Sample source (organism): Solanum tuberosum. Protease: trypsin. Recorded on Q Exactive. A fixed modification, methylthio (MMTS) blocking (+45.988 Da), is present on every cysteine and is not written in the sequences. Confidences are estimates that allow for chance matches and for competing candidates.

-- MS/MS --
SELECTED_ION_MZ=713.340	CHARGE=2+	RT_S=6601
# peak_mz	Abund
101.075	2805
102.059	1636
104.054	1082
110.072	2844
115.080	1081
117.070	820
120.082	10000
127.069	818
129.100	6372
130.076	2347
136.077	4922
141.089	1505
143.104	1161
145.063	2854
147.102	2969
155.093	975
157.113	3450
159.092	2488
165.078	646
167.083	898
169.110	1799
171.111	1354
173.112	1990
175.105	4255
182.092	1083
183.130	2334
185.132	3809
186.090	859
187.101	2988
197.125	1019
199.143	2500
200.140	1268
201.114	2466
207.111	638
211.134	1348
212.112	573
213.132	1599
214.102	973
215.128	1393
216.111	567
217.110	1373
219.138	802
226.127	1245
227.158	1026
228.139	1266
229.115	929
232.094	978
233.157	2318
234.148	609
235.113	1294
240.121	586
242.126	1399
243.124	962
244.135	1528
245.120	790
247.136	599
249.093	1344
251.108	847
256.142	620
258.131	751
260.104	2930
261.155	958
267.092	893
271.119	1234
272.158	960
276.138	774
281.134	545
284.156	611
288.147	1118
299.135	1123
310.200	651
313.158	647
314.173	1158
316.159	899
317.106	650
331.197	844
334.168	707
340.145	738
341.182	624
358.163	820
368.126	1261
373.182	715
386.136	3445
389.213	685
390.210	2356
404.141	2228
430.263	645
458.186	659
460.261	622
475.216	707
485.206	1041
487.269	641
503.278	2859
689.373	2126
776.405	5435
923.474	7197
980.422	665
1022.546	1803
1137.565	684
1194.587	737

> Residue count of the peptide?
13 residues in total.

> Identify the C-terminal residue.
R (arginine).

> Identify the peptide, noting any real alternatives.
SGSGDVFSWLTNR (prob. 0.99)

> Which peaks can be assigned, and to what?
120.082 (F immonium), 145.063 (b2), 159.092 (W immonium), 232.094 (b3), 373.182 (y3-NH3), 386.136 (b5-H2O), 390.210 (y3), 404.141 (b5), 485.206 (b6-H2O), 689.373 (y5), 776.405 (y6), 923.474 (y7), 1022.546 (y8), 1137.565 (y9), 1194.587 (y10)

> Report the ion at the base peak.
m/z 120.082 is assigned as F immonium, that is, the immonium ion of phenylalanine.

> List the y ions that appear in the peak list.
y3, y5, y6, y7, y8, y9 and y10.

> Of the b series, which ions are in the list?
b2, b3 and b5.

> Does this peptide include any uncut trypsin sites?
No site was missed.